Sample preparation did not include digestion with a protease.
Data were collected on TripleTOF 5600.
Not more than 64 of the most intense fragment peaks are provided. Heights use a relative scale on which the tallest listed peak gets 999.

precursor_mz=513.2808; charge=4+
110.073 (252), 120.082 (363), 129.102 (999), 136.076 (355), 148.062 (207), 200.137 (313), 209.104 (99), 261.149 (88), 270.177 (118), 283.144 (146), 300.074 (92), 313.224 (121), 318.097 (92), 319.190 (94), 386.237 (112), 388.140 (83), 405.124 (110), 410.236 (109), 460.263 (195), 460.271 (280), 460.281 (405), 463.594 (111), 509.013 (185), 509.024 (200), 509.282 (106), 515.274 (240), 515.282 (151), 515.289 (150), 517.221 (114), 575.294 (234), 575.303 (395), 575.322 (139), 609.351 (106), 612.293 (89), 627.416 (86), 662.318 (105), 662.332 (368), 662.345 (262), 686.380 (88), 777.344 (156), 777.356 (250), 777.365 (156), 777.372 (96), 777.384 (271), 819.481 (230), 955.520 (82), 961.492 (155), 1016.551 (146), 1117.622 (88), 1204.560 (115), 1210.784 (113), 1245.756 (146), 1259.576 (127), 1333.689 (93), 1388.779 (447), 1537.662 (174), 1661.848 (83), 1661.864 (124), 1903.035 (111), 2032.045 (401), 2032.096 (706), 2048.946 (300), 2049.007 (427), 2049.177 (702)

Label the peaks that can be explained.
[(148.062, "y1"), (261.149, "y2"), (460.281, "y4"), (575.303, "y5"), (662.332, "y6"), (777.365, "y7"), (961.492, "y17^2+"), (200.137, "b2"), (609.351, "b6"), (1388.779, "b12"), (463.594, "b12^3+"), (1661.864, "b15"), (1903.035, "b17"), (319.190, "b3-H2O"), (686.380, "b12-NH3^2+"), (509.024, "prec-NH3^4+"), (313.224, "int AKI"), (386.237, "int SGKI"), (110.073, "imm(H)"), (120.082, "imm(F)"), (136.076, "imm(Y)")]

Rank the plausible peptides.
#1 KAHSGKIKIYFDSDAKIE (0.99)

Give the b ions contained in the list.
b2, b6, b12, b15 and b17.